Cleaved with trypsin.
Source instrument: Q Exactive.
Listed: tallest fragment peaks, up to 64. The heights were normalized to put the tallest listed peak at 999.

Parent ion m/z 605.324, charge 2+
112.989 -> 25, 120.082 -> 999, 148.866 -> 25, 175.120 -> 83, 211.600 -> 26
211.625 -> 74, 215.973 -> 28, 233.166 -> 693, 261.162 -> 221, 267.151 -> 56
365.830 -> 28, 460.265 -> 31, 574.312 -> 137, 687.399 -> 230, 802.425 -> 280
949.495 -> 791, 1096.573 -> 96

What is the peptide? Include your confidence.
LFFDINWVR
Match probability: 99%
Lower-ranked matches: none found

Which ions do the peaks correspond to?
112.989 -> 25 ?, 120.082 -> 999 imm F, 148.866 -> 25 ?, 175.120 -> 83 y1+, 211.600 -> 26 ?
211.625 -> 74 ?, 215.973 -> 28 ?, 233.166 -> 693 a2+, 261.162 -> 221 b2+, 267.151 -> 56 ?
365.830 -> 28 ?, 460.265 -> 31 y3+, 574.312 -> 137 y4+, 687.399 -> 230 y5+, 802.425 -> 280 y6+
949.495 -> 791 y7+, 1096.573 -> 96 y8+

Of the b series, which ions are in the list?
b2.

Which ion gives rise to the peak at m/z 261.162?
Identity of m/z 261.162: b2+ - the first 2 residues (LF), charge 1+.

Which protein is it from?
Aerobic glycerol-3-phosphate dehydrogenase (glpD, P18158), residues 506 to 514.